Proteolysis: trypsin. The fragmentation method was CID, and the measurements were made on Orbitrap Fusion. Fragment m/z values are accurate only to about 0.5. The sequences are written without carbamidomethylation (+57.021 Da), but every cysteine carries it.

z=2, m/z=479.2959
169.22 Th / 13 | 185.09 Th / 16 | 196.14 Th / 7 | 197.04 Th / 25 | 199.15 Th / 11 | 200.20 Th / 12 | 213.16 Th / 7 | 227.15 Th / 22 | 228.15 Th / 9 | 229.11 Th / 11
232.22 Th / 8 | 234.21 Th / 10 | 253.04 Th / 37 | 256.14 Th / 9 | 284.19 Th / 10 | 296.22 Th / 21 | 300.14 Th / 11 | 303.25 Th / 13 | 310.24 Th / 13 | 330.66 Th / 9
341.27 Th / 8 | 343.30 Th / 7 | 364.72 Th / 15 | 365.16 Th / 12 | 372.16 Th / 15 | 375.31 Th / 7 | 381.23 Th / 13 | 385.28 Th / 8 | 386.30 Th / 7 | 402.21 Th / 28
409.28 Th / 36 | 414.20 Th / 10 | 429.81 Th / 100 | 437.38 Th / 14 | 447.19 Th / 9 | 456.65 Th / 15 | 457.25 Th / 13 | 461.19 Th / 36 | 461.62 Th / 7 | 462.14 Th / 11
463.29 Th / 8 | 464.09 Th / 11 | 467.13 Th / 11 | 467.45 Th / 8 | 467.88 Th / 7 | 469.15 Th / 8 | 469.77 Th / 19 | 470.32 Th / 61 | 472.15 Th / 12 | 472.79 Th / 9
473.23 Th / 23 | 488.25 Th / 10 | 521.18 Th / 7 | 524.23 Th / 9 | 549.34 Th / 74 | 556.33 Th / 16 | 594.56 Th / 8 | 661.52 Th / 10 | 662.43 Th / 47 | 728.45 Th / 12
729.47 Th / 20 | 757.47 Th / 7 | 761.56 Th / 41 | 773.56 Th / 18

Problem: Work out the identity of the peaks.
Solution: 169.22: a2; 197.04: b2; 232.22: y2; 296.22: b3; 303.25: y3; 385.28: y4-NH3; 402.21: y4; 409.28: b4; 429.81: y8++; 470.32: parent-H2O++; 549.34: y5; 556.33: b5; 662.43: y6; 761.56: y7

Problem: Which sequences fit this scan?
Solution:
* VPVIFVAGR, confident, 99%

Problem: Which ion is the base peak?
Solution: The ion y8++ accounts for m/z 429.81: the last 8 residues (PVIFVAGR), charge 2+.

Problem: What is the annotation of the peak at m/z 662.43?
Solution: The ion y6 gives the peak at m/z 662.43; it corresponds to the last 6 residues (IFVAGR), charge 1+.

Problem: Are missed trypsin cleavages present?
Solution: No.